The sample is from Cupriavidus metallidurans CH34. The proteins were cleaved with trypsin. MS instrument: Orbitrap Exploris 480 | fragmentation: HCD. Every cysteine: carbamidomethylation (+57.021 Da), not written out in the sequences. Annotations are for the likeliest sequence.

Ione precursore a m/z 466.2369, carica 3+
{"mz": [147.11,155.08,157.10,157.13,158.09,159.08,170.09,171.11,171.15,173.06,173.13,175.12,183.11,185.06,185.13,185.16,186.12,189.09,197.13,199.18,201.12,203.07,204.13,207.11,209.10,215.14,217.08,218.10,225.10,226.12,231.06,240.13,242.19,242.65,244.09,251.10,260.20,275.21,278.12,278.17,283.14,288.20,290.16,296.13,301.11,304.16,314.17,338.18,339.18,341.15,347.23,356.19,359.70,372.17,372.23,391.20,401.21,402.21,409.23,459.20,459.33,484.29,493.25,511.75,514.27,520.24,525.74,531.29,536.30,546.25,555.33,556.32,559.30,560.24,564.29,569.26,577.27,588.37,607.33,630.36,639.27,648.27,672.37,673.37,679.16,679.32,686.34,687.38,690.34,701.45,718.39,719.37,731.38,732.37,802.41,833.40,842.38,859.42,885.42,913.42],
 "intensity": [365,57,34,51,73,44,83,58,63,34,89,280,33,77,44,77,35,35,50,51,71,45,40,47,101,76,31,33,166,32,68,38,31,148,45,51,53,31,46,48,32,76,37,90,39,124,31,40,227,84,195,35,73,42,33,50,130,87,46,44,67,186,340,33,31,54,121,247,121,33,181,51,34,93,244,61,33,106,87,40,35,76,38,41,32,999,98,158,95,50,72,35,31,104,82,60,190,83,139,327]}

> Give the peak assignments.
b7 = 679.32, y1 = 147.11, b5 = 493.25, b9 = 913.42, b6 = 564.29, b3 = 339.18, y3 = 347.23, b8 = 842.38, y4 = 484.29, int(HS) = 225.10, y4²⁺ = 242.65, a9 = 885.42, b10²⁺ = 525.74, a6 = 536.30, int(AH) = 209.10, int(AHS) = 296.13, int(SL-CO) = 173.13, int(PGAD) = 341.15, b3²⁺ = 170.09, y6²⁺ = 359.70, y6 = 718.39, int(SL) = 201.12, b11²⁺ = 569.26, a2 = 155.08, y2 = 260.20, y5²⁺ = 278.17, int(AHS-H2O) = 278.12, int(GAD) = 244.09, int(YAHS) = 459.20, int(HSL) = 338.18, int(SL-H2O) = 183.11, int(PGA) = 226.12, y2-H2O = 242.19

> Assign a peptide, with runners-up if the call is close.
[Gln->pyro-Glu]-QARPGADYAHSLK, 0.99

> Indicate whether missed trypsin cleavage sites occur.
None present.

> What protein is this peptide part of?
Lipoyl synthase (lipA, Q1LSC9), residues 213 to 225.

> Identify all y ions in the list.
y1, y2, y3, y4, y5 and y6.